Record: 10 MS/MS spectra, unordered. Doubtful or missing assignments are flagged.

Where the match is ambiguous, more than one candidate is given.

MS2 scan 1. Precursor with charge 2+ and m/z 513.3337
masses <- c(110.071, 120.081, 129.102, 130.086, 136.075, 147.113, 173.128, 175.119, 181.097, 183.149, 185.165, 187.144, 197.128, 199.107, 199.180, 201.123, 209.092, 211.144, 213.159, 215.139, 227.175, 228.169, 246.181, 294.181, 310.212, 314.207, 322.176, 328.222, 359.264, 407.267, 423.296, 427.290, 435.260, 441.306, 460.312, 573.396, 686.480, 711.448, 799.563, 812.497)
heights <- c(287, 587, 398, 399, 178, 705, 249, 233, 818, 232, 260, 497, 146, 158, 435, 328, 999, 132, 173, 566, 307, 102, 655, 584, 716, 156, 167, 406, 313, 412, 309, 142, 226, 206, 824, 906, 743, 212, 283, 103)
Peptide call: EPILLTLVK, probability 0.99
Ion assignments:
129.102 y1-H2O
130.086 y1-NH3
147.113 y1
183.149 PI-CO internal
185.165 LV-CO internal
187.144 LT-CO internal
197.128 LT-H2O internal
199.107 a2
199.180 IL-CO internal
209.092 b2-H2O
211.144 PI internal
213.159 LV internal
215.139 LT internal
227.175 IL internal
228.169 y2-H2O
246.181 y2
310.212 LLT-H2O internal
314.207 TLV internal
322.176 b3-H2O
328.222 LLT internal
359.264 y3
427.290 LTLV internal
435.260 b4-H2O
441.306 ILLT internal
460.312 y4
573.396 y5
686.480 y6
799.563 y7

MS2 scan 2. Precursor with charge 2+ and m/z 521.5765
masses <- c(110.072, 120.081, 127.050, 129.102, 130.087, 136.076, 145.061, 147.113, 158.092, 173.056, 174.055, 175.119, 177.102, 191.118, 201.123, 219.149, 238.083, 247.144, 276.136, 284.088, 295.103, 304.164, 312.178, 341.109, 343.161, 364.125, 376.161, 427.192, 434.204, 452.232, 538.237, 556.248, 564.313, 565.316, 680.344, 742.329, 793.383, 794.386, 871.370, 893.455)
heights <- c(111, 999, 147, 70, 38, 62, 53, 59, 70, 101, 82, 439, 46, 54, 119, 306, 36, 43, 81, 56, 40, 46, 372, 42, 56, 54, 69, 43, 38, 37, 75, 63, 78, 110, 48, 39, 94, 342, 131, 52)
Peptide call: unknown

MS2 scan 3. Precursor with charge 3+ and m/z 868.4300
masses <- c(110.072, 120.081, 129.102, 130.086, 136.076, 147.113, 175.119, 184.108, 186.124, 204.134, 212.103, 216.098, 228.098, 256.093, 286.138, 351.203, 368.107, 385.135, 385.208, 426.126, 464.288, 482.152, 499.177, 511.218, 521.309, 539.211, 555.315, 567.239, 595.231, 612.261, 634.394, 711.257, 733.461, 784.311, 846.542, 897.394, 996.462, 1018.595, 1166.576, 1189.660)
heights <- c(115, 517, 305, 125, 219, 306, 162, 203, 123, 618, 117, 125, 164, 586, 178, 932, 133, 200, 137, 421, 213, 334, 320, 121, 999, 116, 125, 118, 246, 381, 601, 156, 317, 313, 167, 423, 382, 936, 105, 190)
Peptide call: no reliable match

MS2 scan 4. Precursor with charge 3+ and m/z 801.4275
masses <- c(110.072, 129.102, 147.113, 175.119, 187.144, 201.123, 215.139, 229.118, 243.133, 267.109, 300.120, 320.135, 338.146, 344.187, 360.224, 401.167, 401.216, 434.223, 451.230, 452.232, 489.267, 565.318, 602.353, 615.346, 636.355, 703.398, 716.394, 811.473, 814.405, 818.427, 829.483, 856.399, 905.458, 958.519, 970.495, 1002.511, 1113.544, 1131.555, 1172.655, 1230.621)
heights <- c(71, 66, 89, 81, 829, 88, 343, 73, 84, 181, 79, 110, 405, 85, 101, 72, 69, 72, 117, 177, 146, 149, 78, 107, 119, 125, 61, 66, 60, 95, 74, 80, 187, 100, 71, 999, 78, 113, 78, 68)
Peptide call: LGGAELLM[Oxidation]ASRDELVQC[Carbamidomethyl]VRLR, probability 0.60
Ion assignments:
175.119 y1
703.398 y5
1172.655 y9
1230.621 b12

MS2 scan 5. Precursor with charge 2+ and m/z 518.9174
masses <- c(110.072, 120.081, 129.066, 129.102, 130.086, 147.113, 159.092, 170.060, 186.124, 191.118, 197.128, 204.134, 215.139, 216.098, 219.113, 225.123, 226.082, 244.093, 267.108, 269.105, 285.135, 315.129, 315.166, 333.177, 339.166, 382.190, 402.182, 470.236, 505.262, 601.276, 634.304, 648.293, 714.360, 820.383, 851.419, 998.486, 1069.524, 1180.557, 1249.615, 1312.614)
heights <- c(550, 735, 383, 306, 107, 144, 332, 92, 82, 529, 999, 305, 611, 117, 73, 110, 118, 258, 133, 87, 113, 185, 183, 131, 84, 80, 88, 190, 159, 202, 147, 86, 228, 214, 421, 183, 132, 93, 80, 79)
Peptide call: unknown

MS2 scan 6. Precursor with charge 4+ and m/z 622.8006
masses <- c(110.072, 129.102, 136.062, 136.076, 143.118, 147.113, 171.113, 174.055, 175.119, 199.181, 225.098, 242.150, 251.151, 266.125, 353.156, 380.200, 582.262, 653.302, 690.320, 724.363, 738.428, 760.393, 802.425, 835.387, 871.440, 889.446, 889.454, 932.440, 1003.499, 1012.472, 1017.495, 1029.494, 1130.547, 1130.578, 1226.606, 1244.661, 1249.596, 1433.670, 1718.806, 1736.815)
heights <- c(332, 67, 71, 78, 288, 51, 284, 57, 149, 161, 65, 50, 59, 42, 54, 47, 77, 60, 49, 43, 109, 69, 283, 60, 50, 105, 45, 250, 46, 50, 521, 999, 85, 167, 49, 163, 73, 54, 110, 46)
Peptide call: VATQSHQPSTPSHTPPSQQWMR, probability 0.90
Ion assignments:
110.072 immonium H
143.118 a2
171.113 b2
175.119 y1
225.098 SH internal
266.125 HQ internal
353.156 QSH internal
835.387 y6
932.440 y7
1012.472 y8-NH3
1029.494 y8
1130.547 y9
1249.596 y10-H2O
1433.670 y12-H2O
1718.806 y15-H2O
1736.815 y15

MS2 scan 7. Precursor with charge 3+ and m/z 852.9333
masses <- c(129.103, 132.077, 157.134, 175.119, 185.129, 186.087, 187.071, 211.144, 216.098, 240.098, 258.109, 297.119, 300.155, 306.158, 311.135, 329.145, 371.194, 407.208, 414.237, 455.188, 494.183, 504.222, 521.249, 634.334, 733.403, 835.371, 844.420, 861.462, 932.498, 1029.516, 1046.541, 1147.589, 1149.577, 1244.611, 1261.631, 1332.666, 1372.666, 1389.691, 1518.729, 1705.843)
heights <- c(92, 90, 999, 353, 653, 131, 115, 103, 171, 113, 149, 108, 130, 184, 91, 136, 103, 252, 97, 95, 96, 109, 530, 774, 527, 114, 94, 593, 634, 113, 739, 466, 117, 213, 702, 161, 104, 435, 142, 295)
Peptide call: unknown

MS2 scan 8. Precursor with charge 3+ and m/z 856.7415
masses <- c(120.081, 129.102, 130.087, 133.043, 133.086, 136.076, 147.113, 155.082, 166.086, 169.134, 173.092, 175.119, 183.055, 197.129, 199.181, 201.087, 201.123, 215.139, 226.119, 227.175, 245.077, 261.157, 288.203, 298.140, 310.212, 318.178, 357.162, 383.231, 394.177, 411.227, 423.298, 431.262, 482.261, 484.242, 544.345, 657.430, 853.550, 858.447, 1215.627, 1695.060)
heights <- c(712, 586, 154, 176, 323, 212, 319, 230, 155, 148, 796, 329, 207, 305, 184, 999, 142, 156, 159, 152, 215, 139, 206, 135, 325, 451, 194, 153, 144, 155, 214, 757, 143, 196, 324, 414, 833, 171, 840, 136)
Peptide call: not identified

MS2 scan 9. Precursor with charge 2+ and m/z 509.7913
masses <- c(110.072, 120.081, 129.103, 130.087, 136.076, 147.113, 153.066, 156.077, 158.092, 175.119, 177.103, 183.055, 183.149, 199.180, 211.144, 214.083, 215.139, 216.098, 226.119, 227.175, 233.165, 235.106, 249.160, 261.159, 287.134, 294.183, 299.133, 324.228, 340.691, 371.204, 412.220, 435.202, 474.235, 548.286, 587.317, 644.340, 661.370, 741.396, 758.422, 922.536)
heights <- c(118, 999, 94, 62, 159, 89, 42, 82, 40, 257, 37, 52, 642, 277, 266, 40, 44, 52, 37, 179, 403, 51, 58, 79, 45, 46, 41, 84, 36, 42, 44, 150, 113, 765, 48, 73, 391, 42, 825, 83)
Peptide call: LFPILMER, probability 0.90
Ion assignments:
120.081 immonium F
158.092 y1-NH3
175.119 y1
183.149 PI-CO internal
199.180 IL-CO internal
211.144 PI internal
227.175 IL internal
233.165 a2
261.159 b2
287.134 y2-NH3
324.228 PIL internal
371.204 y6-NH3^2
435.202 y3
548.286 y4
644.340 y5-NH3
661.370 y5
741.396 y6-NH3
758.422 y6

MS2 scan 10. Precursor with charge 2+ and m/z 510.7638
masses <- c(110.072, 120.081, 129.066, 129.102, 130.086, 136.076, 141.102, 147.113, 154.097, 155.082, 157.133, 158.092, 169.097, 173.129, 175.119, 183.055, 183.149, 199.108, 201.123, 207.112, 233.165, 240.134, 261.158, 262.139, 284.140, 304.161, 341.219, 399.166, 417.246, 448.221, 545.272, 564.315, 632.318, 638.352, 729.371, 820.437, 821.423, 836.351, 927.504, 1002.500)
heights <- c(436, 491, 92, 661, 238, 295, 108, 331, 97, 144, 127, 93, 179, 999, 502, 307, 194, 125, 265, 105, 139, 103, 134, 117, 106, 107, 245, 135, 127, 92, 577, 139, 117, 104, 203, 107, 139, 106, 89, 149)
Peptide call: unknown

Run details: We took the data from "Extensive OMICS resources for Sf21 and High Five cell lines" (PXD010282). Species in the dataset: Spodoptera frugiperda and Trichoplusia ni. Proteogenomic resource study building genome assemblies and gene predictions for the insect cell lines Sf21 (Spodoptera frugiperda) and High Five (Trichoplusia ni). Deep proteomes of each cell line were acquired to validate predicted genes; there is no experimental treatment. The proteins had been digested by trypsin. Fragments with a clear isotope pattern were recalculated as singly charged ions.